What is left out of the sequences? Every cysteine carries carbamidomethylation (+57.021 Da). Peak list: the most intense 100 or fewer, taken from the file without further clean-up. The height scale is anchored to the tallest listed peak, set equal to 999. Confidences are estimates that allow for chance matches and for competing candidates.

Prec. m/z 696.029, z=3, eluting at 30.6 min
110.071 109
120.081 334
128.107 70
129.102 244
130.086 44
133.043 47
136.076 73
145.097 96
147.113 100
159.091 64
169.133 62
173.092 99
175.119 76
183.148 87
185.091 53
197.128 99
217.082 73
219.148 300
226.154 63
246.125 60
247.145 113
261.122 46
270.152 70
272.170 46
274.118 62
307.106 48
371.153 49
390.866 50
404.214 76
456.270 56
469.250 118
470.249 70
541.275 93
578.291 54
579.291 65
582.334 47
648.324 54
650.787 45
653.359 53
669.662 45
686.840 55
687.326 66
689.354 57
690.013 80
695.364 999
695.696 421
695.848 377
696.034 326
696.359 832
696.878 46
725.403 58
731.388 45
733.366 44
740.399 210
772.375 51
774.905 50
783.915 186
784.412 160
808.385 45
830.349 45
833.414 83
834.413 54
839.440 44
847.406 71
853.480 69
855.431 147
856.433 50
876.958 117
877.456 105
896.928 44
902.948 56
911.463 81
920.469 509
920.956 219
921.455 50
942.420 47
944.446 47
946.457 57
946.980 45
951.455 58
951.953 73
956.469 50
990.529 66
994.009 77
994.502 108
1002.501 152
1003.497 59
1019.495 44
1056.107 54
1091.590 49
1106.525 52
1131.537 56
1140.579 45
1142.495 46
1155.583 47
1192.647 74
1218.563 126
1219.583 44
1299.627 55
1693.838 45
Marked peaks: 147.113 is y1, 404.214 is y4, 541.275 is y5, 725.403 is y7, 853.480 is y8, 990.529 is y9, 1091.590 is y10, 1192.647 is y11, 653.359 is y12++, 740.399 is y14++, 783.915 is y15++, 876.958 is y16++, 920.469 is y17++, 994.009 is y18++, 247.145 is b2, 129.102 is y1-H2O, 130.086 is y1-NH3, 731.388 is y14-H2O++, 774.905 is y15-H2O++, 911.463 is y17-H2O++, 833.414 is b15-NH3++, 219.148 is a2, 690.013 is precursor-H2O+++, 110.071 is imm H, 120.081 is imm F, 159.091 is imm W, 784.412 is y15++ iso1, 877.456 is y16++ iso1, 994.502 is y18++ iso1
Match: VFSWSSSLTTHKAIHAGEK (high)
Modified residues: none
Elemental formula: C94H144N26O28
Matched intensity: 34%
Observed mass: 2085.065 Da

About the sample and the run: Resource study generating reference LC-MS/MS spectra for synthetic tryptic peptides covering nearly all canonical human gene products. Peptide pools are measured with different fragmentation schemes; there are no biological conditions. Sample conditions: run type: standard. Acquired with HCD fragmentation. The sample consists of synthetic peptides.